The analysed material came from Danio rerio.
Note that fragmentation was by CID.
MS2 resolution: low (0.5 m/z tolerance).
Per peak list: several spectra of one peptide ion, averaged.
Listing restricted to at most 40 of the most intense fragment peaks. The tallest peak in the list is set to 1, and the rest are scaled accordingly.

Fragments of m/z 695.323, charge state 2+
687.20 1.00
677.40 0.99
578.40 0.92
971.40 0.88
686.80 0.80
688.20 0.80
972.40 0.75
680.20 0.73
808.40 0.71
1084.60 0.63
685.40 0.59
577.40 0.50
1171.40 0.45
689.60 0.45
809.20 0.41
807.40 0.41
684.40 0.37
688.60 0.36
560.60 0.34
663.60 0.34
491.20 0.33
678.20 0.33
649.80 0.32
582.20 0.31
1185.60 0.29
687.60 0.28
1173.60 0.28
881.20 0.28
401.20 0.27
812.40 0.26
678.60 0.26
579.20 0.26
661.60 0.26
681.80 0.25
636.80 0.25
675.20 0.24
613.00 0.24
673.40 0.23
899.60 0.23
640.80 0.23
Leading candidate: M[+15.9949]ASLYMVSDATGK (very high)
Molecular formula: C58H96N14O21S2
Calculated mass: 1388.6316 Da
Share of listed intensity explained: 37%
Residues whose order the peaks leave open: M1-A2, D9-K13
Explained peaks: 401.20 is b4-H2O+, 491.20 is y5+, 578.40 is y6+, 582.20 is b5+, 613.00 is y12-H2O++, 677.40 is y7+, 808.40 is y8+, 812.40 is b7+, 881.20 is b8-H2O+, 899.60 is b8+, 971.40 is y9+, 1084.60 is y10+, 1171.40 is y11+